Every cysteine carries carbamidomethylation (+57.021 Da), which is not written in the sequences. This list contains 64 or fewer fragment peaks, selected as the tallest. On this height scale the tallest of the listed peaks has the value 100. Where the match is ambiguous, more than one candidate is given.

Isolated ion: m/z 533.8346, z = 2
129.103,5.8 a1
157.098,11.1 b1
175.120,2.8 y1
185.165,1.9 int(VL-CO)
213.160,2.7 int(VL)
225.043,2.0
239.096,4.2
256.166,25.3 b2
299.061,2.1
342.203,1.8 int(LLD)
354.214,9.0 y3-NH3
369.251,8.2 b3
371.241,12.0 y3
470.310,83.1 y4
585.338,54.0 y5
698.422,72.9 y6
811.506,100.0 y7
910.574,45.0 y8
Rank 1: (+43.01)-IVLLDVPVR
ID confidence: 85%
Error: +0.0 ppm
Share of listed intensity explained: 98%
Bond coverage: 7 of 8
Organism: Homo sapiens
Neutral mass: 1065.655 Da

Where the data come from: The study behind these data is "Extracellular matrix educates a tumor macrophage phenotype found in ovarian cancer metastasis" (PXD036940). The sample under study is from Homo sapiens. Recorded for this sample: clinical group: ovarian cancer metastasis; extract: ECM enrichment, urea solubilization, trypsin digest. The enzyme used for digestion was trypsin. MS instrument: Q Exactive.